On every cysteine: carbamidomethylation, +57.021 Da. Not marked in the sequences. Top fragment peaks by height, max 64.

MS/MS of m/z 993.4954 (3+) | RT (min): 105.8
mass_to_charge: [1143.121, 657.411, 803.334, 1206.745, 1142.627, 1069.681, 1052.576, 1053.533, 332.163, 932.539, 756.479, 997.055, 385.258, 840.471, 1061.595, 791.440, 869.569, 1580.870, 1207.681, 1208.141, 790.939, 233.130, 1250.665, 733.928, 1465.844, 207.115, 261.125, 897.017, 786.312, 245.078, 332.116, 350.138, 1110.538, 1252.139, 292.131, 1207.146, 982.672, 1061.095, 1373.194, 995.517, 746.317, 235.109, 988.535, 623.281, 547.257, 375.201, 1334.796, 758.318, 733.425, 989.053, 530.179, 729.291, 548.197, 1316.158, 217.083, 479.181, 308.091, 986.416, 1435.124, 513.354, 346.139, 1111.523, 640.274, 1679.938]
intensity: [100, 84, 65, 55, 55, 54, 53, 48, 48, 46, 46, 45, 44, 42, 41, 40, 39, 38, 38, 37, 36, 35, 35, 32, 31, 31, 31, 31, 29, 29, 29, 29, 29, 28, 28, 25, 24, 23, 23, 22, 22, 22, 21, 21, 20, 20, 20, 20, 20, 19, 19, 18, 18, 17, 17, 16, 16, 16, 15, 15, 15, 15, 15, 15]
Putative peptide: FSDESEYQEALVDMQHSLLVGSKPIR
Estimated confidence: 99%
Chemical formula: C130H204N34O44S
Monoisotopic mass: 2977.4491 Da
Explained intensity: 63%
Precursor neutral mass: 2977.464 Da
Residues the ladder does not order: F1-S2, S17-L18, G21-S22, P24-R26
Matched peaks:
ion	m/z
a2+	207.115
int ES	217.083
b2+	235.109
int DE	245.078
int YQ	292.131
b3+	350.138
y3+	385.258
b4+	479.181
y4+	513.354
b5-H2O+	548.197
y6+	657.411
y13++	733.425
y13++ iso1	733.928
y7+	756.479
y14++	790.939
y14++ iso1	791.440
y15++	840.471
y8+	869.569
y16++	897.017
y17++	932.539
y18-NH3++	988.535
y18++	997.055
y19-NH3++	1052.576
y19++	1061.095
y19++ iso1	1061.595
y10+	1069.681
y20++	1142.627
y20++ iso1	1143.121
y11+	1206.745
y21++	1207.146
y22++	1250.665
y12+	1334.796
y13+	1465.844
y14+	1580.870
y15+	1679.938

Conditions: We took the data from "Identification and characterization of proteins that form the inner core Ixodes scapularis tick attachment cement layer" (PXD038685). The study's record names Ixodes scapularis and Oryctolagus cuniculus. Sample conditions: extract: urea protein extract, trypsin digest. Proteins were proteolysed with trypsin. Note that the instrument was Q Exactive HF.